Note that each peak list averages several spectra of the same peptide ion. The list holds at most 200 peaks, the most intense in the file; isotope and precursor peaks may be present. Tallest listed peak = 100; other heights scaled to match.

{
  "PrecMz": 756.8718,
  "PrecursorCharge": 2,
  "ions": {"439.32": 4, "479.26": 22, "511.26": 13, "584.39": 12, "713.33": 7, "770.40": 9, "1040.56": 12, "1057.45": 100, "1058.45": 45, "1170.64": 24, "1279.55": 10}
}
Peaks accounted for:
479.26  y4
1057.45  y9
1170.64  y10
584.39  b5
770.40  b7
1279.55  b11
1040.56  y9-NH3
439.32  b4-NH3
1058.45  y9 isotope
Best candidate: NDLIQSVYTNMSK - 99%
Modifications: none
Formula: C64H105N17O23S
Calculated mass: 1511.7290 Da
Cleavages seen: 6 of 12
Order not fixed by the main ion series: N1-L3, S6-V7, Y8-T9, N10-M11, S12-K13

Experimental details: Biological source: Plasmodium falciparum. The technique used to fragment the peptides was CID. Expect fragment mass errors of up to 0.5 m/z.